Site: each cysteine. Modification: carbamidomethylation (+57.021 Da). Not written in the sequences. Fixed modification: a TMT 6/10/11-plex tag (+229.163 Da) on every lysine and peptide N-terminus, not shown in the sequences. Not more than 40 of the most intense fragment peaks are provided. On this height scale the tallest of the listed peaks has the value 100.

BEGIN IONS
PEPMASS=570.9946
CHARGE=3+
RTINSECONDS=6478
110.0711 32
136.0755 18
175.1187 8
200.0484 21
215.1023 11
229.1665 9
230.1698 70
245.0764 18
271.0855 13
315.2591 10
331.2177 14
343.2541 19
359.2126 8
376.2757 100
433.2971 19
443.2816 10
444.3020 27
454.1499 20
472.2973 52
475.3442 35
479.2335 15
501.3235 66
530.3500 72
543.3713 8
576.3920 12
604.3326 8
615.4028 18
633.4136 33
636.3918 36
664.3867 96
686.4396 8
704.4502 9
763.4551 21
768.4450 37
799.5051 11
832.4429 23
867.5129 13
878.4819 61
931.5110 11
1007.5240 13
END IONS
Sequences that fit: {"TLGYVDEAGTVK": "99%"}
Theoretical neutral mass: 1709.9605 Da | Precursor error: +0.8 ppm | Explained intensity: 61% | Cleavages seen: 11 of 11 | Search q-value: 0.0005 | Precursor neutral mass: 1709.962 Da | Order not shown by the fragments: none
Annotated peaks:
* 376.28 = y1
* 475.34 = y2
* 576.39 = y3
* 633.41 = y4
* 704.45 = y5
* 331.22 = b1
* 444.30 = b2
* 501.32 = b3
* 664.39 = b4
* 763.46 = b5
* 878.48 = b6
* 1007.52 = b7
* 615.40 = y4-H2O
* 686.44 = y5-H2O
* 636.39 = a4
* 215.10 = internal-VD
* 245.08 = internal-DE
* 136.08 = imm Y
* 230.17 = cleaved tag
Another precursor seems to contribute: QM(ox)VIDVLHPGK, charge 3, m/z 571.00; its peaks: y2 433.30, y3 530.35, b3 604.33, b5 832.44, b6 931.51

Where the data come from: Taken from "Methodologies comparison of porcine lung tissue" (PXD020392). organism=Sus scrofa domesticus. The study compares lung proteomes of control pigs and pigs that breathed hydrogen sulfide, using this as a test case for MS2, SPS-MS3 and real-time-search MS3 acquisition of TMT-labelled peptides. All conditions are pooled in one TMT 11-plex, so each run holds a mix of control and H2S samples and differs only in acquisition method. Experimental condition: material: lung tissue; tmt mix: control and hydrogen sulfide inhalation lung samples; fraction: fraction 4. Digest: trypsin. The instrument was Orbitrap Fusion Lumos, and the fragmentation method was HCD.